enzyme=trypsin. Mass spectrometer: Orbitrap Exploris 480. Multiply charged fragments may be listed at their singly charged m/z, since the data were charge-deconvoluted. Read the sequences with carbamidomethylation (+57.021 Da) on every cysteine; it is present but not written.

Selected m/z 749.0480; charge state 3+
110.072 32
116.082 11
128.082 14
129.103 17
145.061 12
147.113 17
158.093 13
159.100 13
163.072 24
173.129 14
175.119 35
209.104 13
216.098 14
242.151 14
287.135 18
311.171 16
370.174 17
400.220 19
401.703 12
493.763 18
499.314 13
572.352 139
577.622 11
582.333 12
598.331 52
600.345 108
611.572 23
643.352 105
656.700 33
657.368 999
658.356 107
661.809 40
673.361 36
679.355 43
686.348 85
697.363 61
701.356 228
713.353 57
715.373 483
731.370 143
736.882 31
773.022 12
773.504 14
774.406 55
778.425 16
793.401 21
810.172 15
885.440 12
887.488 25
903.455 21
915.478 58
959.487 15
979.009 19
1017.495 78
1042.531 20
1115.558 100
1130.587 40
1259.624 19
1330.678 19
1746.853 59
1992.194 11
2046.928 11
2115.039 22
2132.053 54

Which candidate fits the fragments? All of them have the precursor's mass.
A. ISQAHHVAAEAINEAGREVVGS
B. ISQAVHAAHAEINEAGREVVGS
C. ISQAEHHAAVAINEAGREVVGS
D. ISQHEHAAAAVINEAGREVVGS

Answer: B

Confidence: 0.99
Fragment matches: 163.072 [y2], 774.406 [y8], 903.455 [y9], 1017.495 [y10], 1130.587 [y11], 1259.624 [y12], 1330.678 [y13], 1746.853 [y17], 2132.053 [y21], 400.220 [b4], 778.425 [b8], 915.478 [b9], 493.763 [b10++], 1115.558 [b11], 145.061 [y2-H2O], 686.348 [y7-NH3], 885.440 [y9-H2O], 2115.039 [y21-NH3], 311.171 [b3-H2O], 173.129 [a2], 887.488 [a9], 110.072 [imm H]